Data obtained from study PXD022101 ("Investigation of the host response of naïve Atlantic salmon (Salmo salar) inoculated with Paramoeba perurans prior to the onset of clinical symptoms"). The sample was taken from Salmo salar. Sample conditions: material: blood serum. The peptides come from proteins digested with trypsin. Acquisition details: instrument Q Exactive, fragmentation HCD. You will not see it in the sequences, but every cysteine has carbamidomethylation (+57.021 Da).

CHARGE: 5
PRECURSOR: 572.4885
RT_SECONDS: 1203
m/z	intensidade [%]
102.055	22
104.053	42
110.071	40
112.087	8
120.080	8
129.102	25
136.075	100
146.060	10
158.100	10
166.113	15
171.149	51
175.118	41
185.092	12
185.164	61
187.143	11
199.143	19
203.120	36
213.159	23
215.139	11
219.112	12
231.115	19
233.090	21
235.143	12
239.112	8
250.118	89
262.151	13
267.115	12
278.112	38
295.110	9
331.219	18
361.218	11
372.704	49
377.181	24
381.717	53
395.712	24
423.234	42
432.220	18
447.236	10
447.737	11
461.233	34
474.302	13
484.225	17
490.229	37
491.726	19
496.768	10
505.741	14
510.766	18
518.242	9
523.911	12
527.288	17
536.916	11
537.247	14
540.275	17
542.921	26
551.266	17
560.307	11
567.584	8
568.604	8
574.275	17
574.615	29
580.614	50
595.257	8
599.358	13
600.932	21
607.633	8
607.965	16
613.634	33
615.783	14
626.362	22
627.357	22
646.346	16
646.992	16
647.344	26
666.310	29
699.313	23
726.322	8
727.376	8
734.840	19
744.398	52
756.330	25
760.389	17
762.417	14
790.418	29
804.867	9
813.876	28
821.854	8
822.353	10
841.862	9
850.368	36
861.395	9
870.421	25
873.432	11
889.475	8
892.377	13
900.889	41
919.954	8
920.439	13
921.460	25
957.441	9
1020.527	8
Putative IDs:
  SKRPSAYMVVLGTHTEGGNEPSKQER | 99%
Mods: none
Chemical formula: C120H196N38O41S
Calculated mass: 2857.4141 Da
Precursor mass error: -2.8 ppm
Explained intensity: 54%
Bonds covered: 17 of 25
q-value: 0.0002
Protein: Plasminogen (LOC106571394, A0A1S3MAB2)
Position in protein: 622-647
Protein's organism: Salmo salar
Order not shown by the fragments: S1-A6, G17-N19, Q24-E25
Peak labels:
102.055 E immonium
104.053 M immonium
110.071 H immonium
112.087 R-NH3 immonium
136.075 Y immonium
171.149 int. VV-CO
175.118 y1
185.092 int. PS
185.164 int. VL-CO
199.143 int. VV
203.120 int. MV-CO
213.159 int. VL
231.115 int. MV
239.112 int. TH
267.115 int. YM-CO
295.110 int. YM
372.704 y6++
395.712 b7++
432.220 y3
461.233 b8++
490.229 y13+++
510.766 b9++
523.911 y14+++
542.921 y15+++
551.266 y10++
560.307 y4
580.614 y16+++
599.358 a6
613.634 y17+++
615.783 y11++
627.357 b6
647.344 y5
666.310 y12++
726.322 y13-NH3++
727.376 y6-NH3
734.840 y13++
744.398 y6
790.418 b7
804.867 y15-H2O++
813.876 y15++
870.421 y16++
873.432 y7
919.954 y17++
921.460 b8
1020.527 b9